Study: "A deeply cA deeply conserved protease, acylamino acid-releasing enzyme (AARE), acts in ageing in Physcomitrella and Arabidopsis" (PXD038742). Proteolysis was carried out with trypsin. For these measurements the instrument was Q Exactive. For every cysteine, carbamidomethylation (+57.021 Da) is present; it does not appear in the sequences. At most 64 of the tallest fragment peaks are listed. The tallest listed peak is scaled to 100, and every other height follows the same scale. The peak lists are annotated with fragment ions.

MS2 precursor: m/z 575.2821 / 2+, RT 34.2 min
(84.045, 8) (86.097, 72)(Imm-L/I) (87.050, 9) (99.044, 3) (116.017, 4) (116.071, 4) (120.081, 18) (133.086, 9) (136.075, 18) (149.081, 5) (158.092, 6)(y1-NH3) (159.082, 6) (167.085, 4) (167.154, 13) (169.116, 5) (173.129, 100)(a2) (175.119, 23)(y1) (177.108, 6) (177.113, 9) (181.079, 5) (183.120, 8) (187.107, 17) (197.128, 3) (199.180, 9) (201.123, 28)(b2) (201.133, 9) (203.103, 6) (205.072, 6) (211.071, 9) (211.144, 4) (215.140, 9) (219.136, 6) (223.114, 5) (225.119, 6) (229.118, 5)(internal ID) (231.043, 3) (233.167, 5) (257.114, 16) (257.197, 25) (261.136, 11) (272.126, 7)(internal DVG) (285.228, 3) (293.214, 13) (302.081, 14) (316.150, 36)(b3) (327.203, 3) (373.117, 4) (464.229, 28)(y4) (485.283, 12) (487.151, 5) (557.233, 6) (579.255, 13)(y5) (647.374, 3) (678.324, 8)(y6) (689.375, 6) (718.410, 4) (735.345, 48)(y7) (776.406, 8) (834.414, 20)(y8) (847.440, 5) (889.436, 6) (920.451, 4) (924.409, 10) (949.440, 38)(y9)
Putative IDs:
- SIDVGVDMGTR: 99%
Monoisotopic mass: 1148.5496 Da
Precursor mass error: +0.1 ppm
Cleavages seen: 7 of 10
Source protein: ABC transporter domain-containing protein (LOC112278267, A0A2K1L2W8)
Residues: 519-529
Neutral mass: 1148.550 Da
Order not fixed by the main ion series: S1-I2, M8-T10